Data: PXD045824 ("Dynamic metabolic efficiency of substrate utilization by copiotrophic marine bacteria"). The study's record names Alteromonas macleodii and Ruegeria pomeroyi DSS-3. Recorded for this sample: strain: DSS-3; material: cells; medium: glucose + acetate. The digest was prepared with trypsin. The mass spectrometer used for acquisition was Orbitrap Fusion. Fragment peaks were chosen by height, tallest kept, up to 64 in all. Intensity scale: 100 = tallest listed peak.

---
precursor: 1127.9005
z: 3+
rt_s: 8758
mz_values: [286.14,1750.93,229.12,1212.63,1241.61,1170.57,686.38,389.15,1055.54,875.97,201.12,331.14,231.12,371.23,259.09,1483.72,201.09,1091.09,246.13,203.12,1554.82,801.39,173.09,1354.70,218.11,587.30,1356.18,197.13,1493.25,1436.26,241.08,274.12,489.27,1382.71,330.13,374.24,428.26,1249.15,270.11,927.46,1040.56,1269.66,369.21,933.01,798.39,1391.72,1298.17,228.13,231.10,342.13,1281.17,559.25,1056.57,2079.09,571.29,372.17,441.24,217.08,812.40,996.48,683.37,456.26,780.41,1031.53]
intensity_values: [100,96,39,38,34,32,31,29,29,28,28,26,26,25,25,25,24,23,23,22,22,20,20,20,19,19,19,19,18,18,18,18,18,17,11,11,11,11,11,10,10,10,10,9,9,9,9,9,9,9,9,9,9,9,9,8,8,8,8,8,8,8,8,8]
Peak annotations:
* 374.24 = y3
* 489.27 = y4
* 1055.54 = y8
* 1170.57 = y9
* 1269.66 = y10
* 1382.71 = y11
* 1554.82 = y13
* 1750.93 = y15
* 875.97 = y15^2+
* 2079.09 = y19
* 1298.17 = y24^2+
* 229.12 = b2
* 286.14 = b3
* 559.25 = b5
* 683.37 = y11-NH3^2+
* 1031.53 = y19-NH3^2+
* 1483.72 = y27-NH3^2+
* 201.12 = a2
* 331.14 = GIC[Carbamidomethyl] internal
* 369.21 = ASLP internal
* 389.15 = C[Carbamidomethyl]LD internal
ID: DLGIC[Carbamidomethyl]LDTANETGASLPVTALVDQFYKDVQK, 90%
PTMs: carbamidomethylation on C5; Elemental formula: C148H237N37O51S; Calculated mass: 3380.6810 Da; Matched intensity: 45%; Bond coverage: 13 of 30; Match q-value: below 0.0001; Organism: Ruegeria pomeroyi; Precursor neutral mass: 3380.680 Da